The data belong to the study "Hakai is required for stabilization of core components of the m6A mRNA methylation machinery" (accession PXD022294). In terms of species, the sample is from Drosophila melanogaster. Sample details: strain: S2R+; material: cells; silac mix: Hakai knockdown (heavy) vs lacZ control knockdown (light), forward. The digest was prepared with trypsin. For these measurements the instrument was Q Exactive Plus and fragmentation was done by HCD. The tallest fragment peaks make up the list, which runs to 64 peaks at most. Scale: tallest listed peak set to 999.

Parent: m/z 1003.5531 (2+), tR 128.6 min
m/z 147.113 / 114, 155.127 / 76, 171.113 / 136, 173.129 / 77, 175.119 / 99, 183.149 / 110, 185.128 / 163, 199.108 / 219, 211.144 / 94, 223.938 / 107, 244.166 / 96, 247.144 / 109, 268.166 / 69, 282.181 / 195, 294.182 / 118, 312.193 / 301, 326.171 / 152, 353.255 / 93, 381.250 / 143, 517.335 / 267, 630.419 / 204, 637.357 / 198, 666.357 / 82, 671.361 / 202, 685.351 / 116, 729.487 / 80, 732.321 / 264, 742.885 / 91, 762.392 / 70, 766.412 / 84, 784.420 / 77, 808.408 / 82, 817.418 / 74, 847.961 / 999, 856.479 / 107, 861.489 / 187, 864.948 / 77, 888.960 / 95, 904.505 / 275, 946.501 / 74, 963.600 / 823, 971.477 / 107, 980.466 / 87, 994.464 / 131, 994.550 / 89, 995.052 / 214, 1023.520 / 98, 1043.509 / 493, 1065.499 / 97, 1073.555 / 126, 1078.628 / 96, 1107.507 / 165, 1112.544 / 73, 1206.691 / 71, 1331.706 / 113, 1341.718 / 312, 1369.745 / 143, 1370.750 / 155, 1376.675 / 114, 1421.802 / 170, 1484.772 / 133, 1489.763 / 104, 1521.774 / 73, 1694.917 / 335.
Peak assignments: 147.113 is y1 | 517.335 is y5 | 630.419 is y6 | 729.487 is y7 | 963.600 is y9 | 1078.628 is y10 | 1206.691 is y11 | 1369.745 is y12 | 1484.772 is y13 | 742.885 is y13++ | 1694.917 is y15 | 847.961 is y15++ | 904.505 is y16++ | 199.108 is b2 | 312.193 is b3 | 637.357 is b6 | 1043.509 is b9 | 1376.675 is b12 | 1489.763 is b13 | 817.418 is b15++ | 294.182 is b3-H2O | 808.408 is b15-H2O++ | 864.948 is b16-H2O++ | 171.113 is a2 | 994.550 is parent-H2O++ | 995.052 is parent-NH3++ | 183.149 is int PL-CO | 211.144 is int PL | 326.171 is int PLD | 732.321 is int PLDYQD | 1370.750 is y12 iso1
Peptide: TPLPLDYQDPHVIGSILK (prob. 99%)
Modifications: none; Monoisotopic mass: 2005.0884 Da; Bond coverage: 12 of 17; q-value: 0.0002; Taxon: Drosophila melanogaster; Observed mass: 2005.092 Da